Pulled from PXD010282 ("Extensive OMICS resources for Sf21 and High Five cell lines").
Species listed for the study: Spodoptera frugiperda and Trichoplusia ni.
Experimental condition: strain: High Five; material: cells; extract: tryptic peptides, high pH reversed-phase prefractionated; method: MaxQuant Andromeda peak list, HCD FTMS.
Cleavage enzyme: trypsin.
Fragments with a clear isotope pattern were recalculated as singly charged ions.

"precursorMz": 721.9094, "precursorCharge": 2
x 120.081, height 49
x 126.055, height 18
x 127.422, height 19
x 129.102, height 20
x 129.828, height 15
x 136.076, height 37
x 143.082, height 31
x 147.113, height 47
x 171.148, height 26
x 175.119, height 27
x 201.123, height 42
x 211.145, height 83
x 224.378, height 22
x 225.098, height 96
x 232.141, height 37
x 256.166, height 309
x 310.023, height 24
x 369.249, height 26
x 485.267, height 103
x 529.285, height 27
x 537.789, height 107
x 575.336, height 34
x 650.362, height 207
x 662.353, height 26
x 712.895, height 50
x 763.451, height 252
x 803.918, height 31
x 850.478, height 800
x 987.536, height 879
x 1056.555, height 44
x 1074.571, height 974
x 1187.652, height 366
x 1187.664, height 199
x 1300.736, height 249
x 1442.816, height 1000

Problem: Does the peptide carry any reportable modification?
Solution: No, none to report.

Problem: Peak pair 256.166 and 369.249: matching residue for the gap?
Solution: Observed difference: 113.083. Matching residue: leucine or isoleucine (L/I). Residue mass: 113.084.

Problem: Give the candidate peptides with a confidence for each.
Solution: AAILSHSISALFGR, 0.99

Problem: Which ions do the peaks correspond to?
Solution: y(1) +R 175.119 | y(2) +G 232.141 | y(6) 650.362 | y(7) +I 763.451 | y(8) +S 850.478 | y(9) +H 987.536 | y(10) +S 1074.571 | y(10)^2 537.789 | y(11) +L 1187.652 | y(12) +I 1300.736 | b(2) +AA 143.082 | b(3) +I 256.166 | b(4) +L 369.249 | y(9)-18^2 485.267 | y(10)-18 1056.555 | b(6)-18 575.336 | precursor 1442.816 | internal LS 201.123 | internal SH 225.098 | F immonium 120.081